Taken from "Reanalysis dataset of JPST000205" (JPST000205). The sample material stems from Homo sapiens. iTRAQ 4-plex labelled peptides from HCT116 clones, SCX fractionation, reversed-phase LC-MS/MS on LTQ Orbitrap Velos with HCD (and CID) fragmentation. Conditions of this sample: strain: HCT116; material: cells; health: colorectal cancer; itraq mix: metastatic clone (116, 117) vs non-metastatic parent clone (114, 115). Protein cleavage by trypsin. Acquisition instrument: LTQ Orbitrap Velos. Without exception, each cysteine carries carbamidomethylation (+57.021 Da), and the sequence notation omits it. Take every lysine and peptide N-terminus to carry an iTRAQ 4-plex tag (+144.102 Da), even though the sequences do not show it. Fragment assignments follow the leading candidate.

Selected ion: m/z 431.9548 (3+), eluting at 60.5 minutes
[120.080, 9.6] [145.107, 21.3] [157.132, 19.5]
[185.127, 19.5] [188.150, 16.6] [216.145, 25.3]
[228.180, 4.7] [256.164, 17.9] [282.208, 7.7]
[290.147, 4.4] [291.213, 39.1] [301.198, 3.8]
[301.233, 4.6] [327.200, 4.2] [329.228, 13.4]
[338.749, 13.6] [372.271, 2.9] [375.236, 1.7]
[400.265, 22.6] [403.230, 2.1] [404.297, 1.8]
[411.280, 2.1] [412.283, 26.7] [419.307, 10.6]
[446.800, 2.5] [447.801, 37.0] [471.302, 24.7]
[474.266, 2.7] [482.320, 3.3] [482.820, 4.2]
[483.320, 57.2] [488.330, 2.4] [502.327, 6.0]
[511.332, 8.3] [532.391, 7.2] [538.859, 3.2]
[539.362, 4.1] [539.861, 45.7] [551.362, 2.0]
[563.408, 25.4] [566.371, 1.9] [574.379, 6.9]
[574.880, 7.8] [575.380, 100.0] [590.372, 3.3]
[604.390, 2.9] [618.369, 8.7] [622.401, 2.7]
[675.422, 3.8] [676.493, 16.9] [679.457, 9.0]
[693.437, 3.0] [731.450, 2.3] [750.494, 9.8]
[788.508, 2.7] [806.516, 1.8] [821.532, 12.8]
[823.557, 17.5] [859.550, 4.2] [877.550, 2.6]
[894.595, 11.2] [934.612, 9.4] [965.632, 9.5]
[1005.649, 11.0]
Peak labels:
* 291.213 = y1+ +K
* 563.408 = y2+ +K
* 282.208 = y2++
* 676.493 = y3+ +L
* 338.749 = y3++
* 823.557 = y4+ +F
* 412.283 = y4++
* 894.595 = y5+ +A
* 447.801 = y5++
* 965.632 = y6+ +A
* 483.320 = y6++
* 539.861 = y7++ +L
* 216.145 = b1+ +A
* 329.228 = b2+ +L
* 400.265 = b3+ +A
* 471.302 = b4+ +A
* 618.369 = b5+ +F
* 731.450 = b6+ +L
* 502.327 = b7++ +K
* 188.150 = a1+
* 301.233 = a2+
* 372.271 = a3+
* 590.372 = a5+
* 157.132 = int. LA-CO
* 185.127 = int. LA
* 256.164 = int. LAA
* 290.147 = int. AAF
* 403.230 = int. LAAF
* 604.390 = int. AFLK
* 120.080 = imm F
* 145.107 = cleaved tag
Candidate peptides:
  ALAAFLKK | 99%
Mods: only the fixed ones
Elemental formula: C54[13C]9H108N13[15N]3O12
Calculated mass: 1292.8546 Da
Error: -9.3 ppm
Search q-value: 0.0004
Protein match: Small ribosomal subunit protein eS19 (RPS19, P39019)
Position in protein: 17-24
Organism: Homo sapiens